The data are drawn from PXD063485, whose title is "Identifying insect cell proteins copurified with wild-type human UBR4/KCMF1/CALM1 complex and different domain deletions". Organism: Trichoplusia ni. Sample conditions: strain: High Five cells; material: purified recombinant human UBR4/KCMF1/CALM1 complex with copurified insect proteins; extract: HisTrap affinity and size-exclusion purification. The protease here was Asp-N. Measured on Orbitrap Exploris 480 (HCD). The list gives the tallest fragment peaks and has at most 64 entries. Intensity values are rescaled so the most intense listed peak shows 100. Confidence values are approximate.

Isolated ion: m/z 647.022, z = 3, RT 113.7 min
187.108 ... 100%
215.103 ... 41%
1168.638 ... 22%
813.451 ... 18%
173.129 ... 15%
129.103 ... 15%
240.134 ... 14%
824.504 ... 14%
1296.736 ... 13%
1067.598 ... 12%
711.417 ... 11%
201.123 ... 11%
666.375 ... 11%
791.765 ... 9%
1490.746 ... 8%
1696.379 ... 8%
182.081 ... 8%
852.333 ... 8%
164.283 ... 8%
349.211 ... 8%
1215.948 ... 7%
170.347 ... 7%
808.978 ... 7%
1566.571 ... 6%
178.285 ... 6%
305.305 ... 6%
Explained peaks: 182.081 is y1 +Y, 711.417 is y5, 824.504 is y6 +L, 1067.598 is y8 +NE, 1168.638 is y9 +T, 1296.736 is y10 +K, 813.451 is y13^2 +SIE, 215.103 is b2 +DV, 187.108 is a2, 173.129 is int(SI-CO), 201.123 is int(SI)
Putative IDs:
1) DVVSIEKTNELFRLIY: firm, 99%
PTMs: none; Calculated mass: 1938.0462 Da; Intensity explained: 68%; Observed mass: 1938.044 Da; Order not fixed by the main ion series: D1-V2, S4-E6, N9-E10, F12-I15